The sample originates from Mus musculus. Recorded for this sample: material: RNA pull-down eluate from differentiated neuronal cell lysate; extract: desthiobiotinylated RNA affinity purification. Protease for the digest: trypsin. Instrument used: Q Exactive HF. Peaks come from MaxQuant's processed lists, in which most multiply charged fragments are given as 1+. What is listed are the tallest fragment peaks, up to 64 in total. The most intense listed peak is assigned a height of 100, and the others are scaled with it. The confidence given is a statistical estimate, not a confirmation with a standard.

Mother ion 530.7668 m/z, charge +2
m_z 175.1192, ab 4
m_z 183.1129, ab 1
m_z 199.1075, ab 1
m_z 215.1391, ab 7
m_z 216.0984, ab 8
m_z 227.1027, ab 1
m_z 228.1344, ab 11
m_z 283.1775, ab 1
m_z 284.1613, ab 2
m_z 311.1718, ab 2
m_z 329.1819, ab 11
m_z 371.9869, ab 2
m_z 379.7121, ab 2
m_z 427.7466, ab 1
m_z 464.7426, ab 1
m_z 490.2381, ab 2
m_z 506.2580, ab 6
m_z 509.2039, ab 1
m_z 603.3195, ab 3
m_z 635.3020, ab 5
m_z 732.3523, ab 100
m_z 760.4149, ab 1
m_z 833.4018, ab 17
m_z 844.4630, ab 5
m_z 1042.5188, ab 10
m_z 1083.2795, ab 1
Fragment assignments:
y1+ +R: 175.1192
y4+ +ETT: 506.2580
y5+ +E: 635.3020
y6+ +P: 732.3523
y7+ +T: 833.4018
b3+ +GGL: 228.1344
b4+ +T: 329.1819
y8-H2O++: 464.7426
b4-H2O+: 311.1718
internal-TP: 199.1075
internal-LT: 215.1391
internal-PE: 227.1027
Assignment: GGLTPEETTR
Probability correct: 0.99
PTMs: none
Monoisotopic mass: 1059.5197 Da
Bond coverage: 5 of 9
Protein match: Octanoyl-[acyl-carrier-protein]:protein N-octanoyltransferase LIPT2, mitochondrial (Lipt2, Q9D009)
Organism: Mus musculus
Neutral mass: 1059.519 Da
Residues the ladder does not order: G1-L3, E7-T9